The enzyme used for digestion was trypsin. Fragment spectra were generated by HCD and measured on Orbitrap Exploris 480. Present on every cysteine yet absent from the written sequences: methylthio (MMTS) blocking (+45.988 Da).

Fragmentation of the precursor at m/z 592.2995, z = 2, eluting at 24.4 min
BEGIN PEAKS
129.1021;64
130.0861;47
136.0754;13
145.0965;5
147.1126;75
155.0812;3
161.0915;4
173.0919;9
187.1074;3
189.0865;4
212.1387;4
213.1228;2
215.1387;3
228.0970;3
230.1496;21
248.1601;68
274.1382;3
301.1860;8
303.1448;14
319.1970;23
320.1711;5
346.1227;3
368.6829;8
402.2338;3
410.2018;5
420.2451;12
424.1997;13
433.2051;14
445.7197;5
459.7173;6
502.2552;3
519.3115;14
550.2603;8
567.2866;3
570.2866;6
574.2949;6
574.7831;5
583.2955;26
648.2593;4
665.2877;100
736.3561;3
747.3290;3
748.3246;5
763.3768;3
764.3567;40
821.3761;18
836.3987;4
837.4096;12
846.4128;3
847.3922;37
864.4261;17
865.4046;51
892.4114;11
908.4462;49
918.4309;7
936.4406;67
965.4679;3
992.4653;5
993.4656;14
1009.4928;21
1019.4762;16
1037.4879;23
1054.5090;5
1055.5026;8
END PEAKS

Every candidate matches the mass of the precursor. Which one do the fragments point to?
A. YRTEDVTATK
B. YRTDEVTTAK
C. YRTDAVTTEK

Result: A, YRTEDVTATK.

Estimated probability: 0.99
Peaks accounted for:
129.1021 y1-18
130.0861 y1-17
136.0754 imm(Y)
145.0965 internal TA-28
147.1126 y1
155.0812 internal TA-18
173.0919 internal TA
230.1496 y2-18
248.1601 y2
274.1382 internal TAT
301.1860 y3-18
303.1448 b2-17
319.1970 y3
320.1711 b2
346.1227 internal TED
402.2338 y4-18
420.2451 y4
424.1997 b7-18(2+)
433.2051 b7(2+)
459.7173 b8-18(2+)
502.2552 y9-17(2+)
519.3115 y5
550.2603 b4
583.2955 prec-18(2+)
648.2593 b5-17
665.2877 b5
736.3561 a6
747.3290 b6-17
763.3768 y7
764.3567 b6
837.4096 a7
846.4128 y8-18
847.3922 b7-18
864.4261 y8
865.4046 b7
908.4462 a8
918.4309 b8-18
936.4406 b8
1009.4928 a9
1019.4762 b9-18
1037.4879 b9